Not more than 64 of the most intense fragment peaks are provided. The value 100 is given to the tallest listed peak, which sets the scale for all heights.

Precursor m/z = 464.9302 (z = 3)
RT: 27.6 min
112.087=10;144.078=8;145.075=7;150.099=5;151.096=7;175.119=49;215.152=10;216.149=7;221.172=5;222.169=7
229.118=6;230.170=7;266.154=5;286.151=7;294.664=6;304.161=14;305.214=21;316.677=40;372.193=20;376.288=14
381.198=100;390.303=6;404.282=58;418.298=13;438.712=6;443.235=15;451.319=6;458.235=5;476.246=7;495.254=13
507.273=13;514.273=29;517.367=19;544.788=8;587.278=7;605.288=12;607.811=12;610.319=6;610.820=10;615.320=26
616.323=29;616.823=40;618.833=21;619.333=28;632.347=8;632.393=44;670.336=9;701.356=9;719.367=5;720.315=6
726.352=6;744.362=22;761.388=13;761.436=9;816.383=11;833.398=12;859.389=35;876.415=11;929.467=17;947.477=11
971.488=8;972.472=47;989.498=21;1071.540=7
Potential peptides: {"[TMTpro]-VLDETARER": 0.99}
Formula: C52[13C]7H102N16[15N]2O20; Error: -0.4 ppm; Intensity explained: 64%; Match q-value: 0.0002; Taxon: Mus musculus; Residues the ladder does not order: A6-R7
Peak assignments:
112.087=10 (R-NH3 immonium);144.078=8 (none);145.075=7 (none);150.099=5 (none);151.096=7 (none);175.119=49 (y1);215.152=10 (none);216.149=7 (none);221.172=5 (none);222.169=7 (none)
229.118=6 (internal LD);230.170=7 (none);266.154=5 (y4 2+);286.151=7 (y2-H2O);294.664=6 (none);304.161=14 (y2);305.214=21 (tag ion);316.677=40 (y5 2+);372.193=20 (y6-H2O 2+);376.288=14 (a1)
381.198=100 (y6 2+);390.303=6 (none);404.282=58 (b1);418.298=13 (none);438.712=6 (y7 2+);443.235=15 (y3-NH3);451.319=6 (none);458.235=5 (internal ETAR);476.246=7 (none);495.254=13 (y8 2+)
507.273=13 (none);514.273=29 (y4-NH3);517.367=19 (b2);544.788=8 (none);587.278=7 (none);605.288=12 (none);607.811=12 (none);610.319=6 (none);610.820=10 (none);615.320=26 (y5-NH3)
616.323=29 (none);616.823=40 (none);618.833=21 (none);619.333=28 (none);632.347=8 (y5);632.393=44 (b3);670.336=9 (none);701.356=9 (none);719.367=5 (none);720.315=6 (none)
726.352=6 (none);744.362=22 (y6-NH3);761.388=13 (y6);761.436=9 (b4);816.383=11 (none);833.398=12 (none);859.389=35 (y7-NH3);876.415=11 (y7);929.467=17 (none);947.477=11 (none)
971.488=8 (y8-H2O);972.472=47 (y8-NH3);989.498=21 (y8);1071.540=7 (none)

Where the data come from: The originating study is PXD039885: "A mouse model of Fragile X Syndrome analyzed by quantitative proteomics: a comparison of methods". The sample was obtained from Mus musculus. The sample: material: cerebellum; tmt mix: wild type and Fmr1 knockout. Cleavage enzyme: trypsin. Mass spectrometer Orbitrap Eclipse, fragmentation HCD.